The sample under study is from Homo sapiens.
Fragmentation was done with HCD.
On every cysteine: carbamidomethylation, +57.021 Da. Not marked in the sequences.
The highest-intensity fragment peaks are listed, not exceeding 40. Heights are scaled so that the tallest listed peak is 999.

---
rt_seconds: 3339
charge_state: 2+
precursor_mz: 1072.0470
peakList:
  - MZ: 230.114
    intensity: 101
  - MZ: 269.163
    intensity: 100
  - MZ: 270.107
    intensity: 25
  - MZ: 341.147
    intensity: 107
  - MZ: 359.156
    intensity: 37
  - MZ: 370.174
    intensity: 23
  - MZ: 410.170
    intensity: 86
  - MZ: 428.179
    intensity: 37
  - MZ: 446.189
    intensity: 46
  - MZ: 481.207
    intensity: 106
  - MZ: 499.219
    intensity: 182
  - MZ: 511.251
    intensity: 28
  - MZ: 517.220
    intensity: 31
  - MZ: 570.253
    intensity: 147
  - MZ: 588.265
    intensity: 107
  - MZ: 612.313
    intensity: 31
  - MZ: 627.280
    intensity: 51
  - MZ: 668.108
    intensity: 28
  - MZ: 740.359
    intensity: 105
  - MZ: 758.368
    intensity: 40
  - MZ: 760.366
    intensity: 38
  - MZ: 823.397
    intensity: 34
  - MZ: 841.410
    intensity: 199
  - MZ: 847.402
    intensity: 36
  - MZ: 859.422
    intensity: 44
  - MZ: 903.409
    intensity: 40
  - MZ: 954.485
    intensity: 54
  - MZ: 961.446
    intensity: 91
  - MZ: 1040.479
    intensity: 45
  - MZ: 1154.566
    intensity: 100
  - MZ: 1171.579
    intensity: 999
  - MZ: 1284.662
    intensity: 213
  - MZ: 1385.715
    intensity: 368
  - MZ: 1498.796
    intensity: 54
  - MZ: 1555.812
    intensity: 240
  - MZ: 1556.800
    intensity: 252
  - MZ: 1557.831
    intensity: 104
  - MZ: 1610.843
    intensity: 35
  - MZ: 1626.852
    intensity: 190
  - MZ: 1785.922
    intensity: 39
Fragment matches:
y2 +HL 269.163
y6 760.366
y7 +S 847.402
y8 +N 961.446
y10 +PL 1171.579
y11 +L 1284.662
y12 +T 1385.715
y13 +L 1498.796
y14 +G 1555.812
y15 +A 1626.852
b3 +ETQ 359.156
b4 +S 446.189
b5 +A 517.220
b6 +A 588.265
b8 +GL 758.368
b9 +T 859.422
y10-NH3 1154.566
b3-H2O 341.147
b4-H2O 428.179
b5-H2O 499.219
b6-H2O 570.253
b7-H2O 627.280
b8-H2O 740.359
b9-H2O 841.410
b10-H2O 954.485
int TQ 230.114
Candidate: ETQSAAGLTLPLNSDQTFHL (prob. 99%)
Formula: C93H147N25O33
Explained intensity: 81%
Backbone bonds with an ion: 12 of 19
Observed mass: 2142.079 Da